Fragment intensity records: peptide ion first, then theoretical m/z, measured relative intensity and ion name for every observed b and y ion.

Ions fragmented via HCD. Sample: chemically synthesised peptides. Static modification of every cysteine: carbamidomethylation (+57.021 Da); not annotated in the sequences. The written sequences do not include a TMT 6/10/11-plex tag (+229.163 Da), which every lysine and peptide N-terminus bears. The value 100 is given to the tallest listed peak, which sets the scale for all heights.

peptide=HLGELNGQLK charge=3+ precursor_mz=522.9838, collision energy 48
367.229;100[b1] 376.276;76[y1] 666.377;42[b4] 489.360;38[y2] 537.335;25[b3]
269.171;21[b3++] 480.313;21[b2] 333.692;17[b4++] 674.440;7[y4] 240.660;6[b2++]
184.118;4[b1++] 390.234;3[b5++] 475.766;3[b7++] 617.418;3[y3] 779.461;3[b5]
788.483;2[y5]

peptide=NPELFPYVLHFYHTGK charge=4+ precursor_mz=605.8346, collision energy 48
570.308;100[b3] 344.213;88[b1] 534.345;34[y3] 683.393;33[b4] 433.297;30[y2]
671.404;18[y4] 376.276;13[y1] 834.467;13[y5] 441.266;9[b2] 830.461;8[b5]
981.536;7[y6] 336.206;4[y4++] 559.801;2[y7++]

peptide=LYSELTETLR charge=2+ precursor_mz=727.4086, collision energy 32
1111.563;100[y9] 175.119;85[y1] 343.254;84[b1] 722.392;55[b4] 389.251;54[y3]
1065.567;50[b7] 835.476;47[b5] 948.500;45[y8] 732.425;36[y6] 506.318;34[b2]
936.524;32[b6] 1166.614;31[b8] 593.350;16[b3] 1279.698;16[b9] 861.468;14[y7]
619.341;11[y5] 288.203;10[y2] 518.293;6[y4]

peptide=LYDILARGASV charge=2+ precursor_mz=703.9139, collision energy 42
621.345;100[b3] 734.429;52[b4] 343.254;49[b1] 786.483;47[y8] 847.513;24[b5]
205.118;19[y2] 1064.573;16[y10] 506.318;12[b2] 918.550;10[b6] 537.829;9[b7++]
901.510;9[y9] 673.399;8[y7] 489.278;7[y5] 560.315;7[y6] 645.374;6[b10++]
118.086;4[y1] 566.340;2[b8++] 601.858;1[b9++]

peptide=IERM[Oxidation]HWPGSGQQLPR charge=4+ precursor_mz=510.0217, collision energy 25
513.314;100[y4] 549.789;65[b6++] 272.172;62[y2] 508.924;58[b11+++] 698.853;58[b10++]
385.256;54[y3] 762.883;42[b11++] 456.750;38[b5++] 418.220;31[b8+++] 551.610;27[b12+++]
626.827;27[b8++] 670.343;27[b9++] 399.213;23[b7+++] 466.238;23[b10+++] 175.119;19[y1]
447.231;19[b9+++] 470.254;19[y9++] 826.912;19[b12++] 641.373;15[y5] 698.394;15[y6]
366.862;12[b6+++] 785.426;12[y7] 842.448;12[y8] 257.161;8[y4++] 589.305;8[b13+++]
939.501;8[y9] 136.589;4[y2++] 321.190;4[y5++] 349.701;4[y6++]

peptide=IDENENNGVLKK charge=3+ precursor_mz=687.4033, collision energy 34
376.276;100[y1] 458.281;86[b2] 859.478;79[y11++] 801.964;71[y10++] 343.254;50[b1]
615.900;50[y7++] 846.618;50[y3] 423.812;43[y3++] 830.409;43[b5] 842.967;43[b11++]
501.857;36[y5++] 587.324;36[b3] 737.443;36[y9++] 701.367;29[b4] 733.534;29[y2]
367.270;14[y2++] 558.879;14[y6++] 1115.517;14[b8]

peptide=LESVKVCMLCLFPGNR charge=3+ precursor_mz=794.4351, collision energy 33
343.254;100[b1] 175.119;70[y1] 443.236;56[y4] 637.881;47[b7++] 839.958;46[b10++]
559.329;44[b3] 703.389;43[y6] 472.297;34[b2] 863.419;33[y7] 508.331;31[b5++]
896.500;25[b11++] 759.943;23[b9++] 658.397;21[b4] 1267.574;18[y10] 557.865;17[b6++]
590.305;17[y5] 1104.093;17[b15++] 1020.026;15[y15++] 1107.544;14[y9] 955.504;12[y14++]
862.454;9[y12++]

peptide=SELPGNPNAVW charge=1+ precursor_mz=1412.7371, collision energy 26
1208.647;100[b10] 827.446;85[b6] 854.416;46[y8] 1109.579;45[b9] 559.329;41[b3]
1038.542;20[b8] 446.245;12[b2] 586.298;9[y5] 967.500;9[y9] 713.403;7[b5]
924.499;6[b7] 656.382;5[b4] 317.202;2[b1] 1096.542;2[y10] 700.341;1[y6]

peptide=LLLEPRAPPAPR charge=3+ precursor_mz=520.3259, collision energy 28
431.256;100[y8++] 698.465;31[b4] 644.403;6[b10++] 537.314;4[y5] 569.422;3[b3]
456.338;2[b2] 476.313;2[b6++] 608.352;2[y6] 175.119;1[y1] 269.161;1[y5++]
343.254;1[b1] 511.832;1[b7++] 608.862;1[y11++] 692.929;1[b11++]

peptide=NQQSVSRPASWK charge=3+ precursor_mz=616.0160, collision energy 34
515.286;100[b7++] 817.477;91[y5] 376.276;41[y1] 649.387;38[y3] 687.362;31[b4]
344.213;28[b1] 409.242;25[y5++] 562.355;22[y2] 600.330;22[b3] 472.272;19[b2]
786.431;19[b5] 720.424;16[y4] 751.917;16[y11++] 623.859;12[y9++] 687.888;12[y10++]
873.463;9[b6] 487.293;6[y6++] 580.343;6[y8++] 735.886;6[b11++] 530.809;3[y7++]
642.847;3[b10++]